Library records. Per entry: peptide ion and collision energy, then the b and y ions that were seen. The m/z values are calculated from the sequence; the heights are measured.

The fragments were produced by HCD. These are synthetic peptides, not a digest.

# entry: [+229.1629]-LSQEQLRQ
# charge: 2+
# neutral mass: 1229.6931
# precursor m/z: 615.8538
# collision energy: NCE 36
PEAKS
147.076	21 [y1]
303.178	14 [y2]
343.254	43 [b1]
416.262	14 [y3]
430.286	29 [b2]
542.819	64 [b7^2+]
544.320	29 [y4]
558.345	50 [b3]
673.363	14 [y5]
687.387	93 [b4]
801.421	14 [y6]
815.446	100 [b5]
888.453	86 [y7]
928.530	36 [b6]

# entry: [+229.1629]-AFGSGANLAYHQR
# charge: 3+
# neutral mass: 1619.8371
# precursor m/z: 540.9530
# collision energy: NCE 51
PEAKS
175.119	63 [y1]
220.622	17 [y3^2+]
301.207	96 [b1]
303.178	35 [y2]
440.236	32 [y3]
448.276	55 [b2]
505.297	52 [b3]
592.329	54 [b4]
603.300	24 [y4]
649.351	100 [b5]
674.337	25 [y5]
720.388	28 [b6]
787.421	4 [y6]
834.431	24 [b7]
901.464	2 [y7]

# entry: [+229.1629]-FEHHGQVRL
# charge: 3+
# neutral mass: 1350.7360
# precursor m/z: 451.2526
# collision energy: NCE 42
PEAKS
288.203	7 [y2]
355.209	12 [y6^2+]
377.239	46 [b1]
387.271	5 [y3]
390.703	2 [b4^2+]
419.214	5 [b5^2+]
483.243	2 [b6^2+]
506.281	100 [b2]
515.330	7 [y4]
572.352	63 [y5]
643.340	24 [b3]
709.410	12 [y6]

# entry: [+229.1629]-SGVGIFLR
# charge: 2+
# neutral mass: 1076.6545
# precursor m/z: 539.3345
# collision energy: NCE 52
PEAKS
175.119	63 [y1]
288.203	6 [y2]
317.202	12 [b1]
374.224	30 [b2]
435.271	6 [y3]
473.292	32 [b3]
530.314	100 [b4]
605.377	5 [y5]
643.398	14 [b5]
761.467	3 [y7]
790.466	2 [b6]

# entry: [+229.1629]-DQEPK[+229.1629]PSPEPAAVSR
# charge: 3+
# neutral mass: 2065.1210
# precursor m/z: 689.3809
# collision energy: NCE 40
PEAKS
175.119	49 [y1]
262.151	11 [y2]
300.677	3 [y6^2+]
345.197	63 [b1]
361.219	7 [y3]
432.257	8 [y4]
473.256	40 [b2]
503.294	4 [y5]
528.808	76 [b5^2+]
577.335	4 [b6^2+]
600.346	100 [y6]
602.298	74 [b3]
620.851	26 [b7^2+]
669.377	3 [b8^2+]
684.396	7 [y11^2+]
699.351	8 [b4]
729.389	5 [y7]
732.922	34 [y12^2+]
733.898	56 [b9^2+]
782.425	7 [b10^2+]
797.444	2 [y13^2+]
817.943	16 [b11^2+]
826.442	33 [y8]
853.462	15 [b12^2+]
861.473	6 [y14^2+]
902.996	1 [b13^2+]
913.474	9 [y9]
946.512	8 [b14^2+]
1010.527	68 [y10]
1056.609	4 [b5]
1367.784	1 [y11]
1464.837	3 [y12]
1466.789	1 [b9]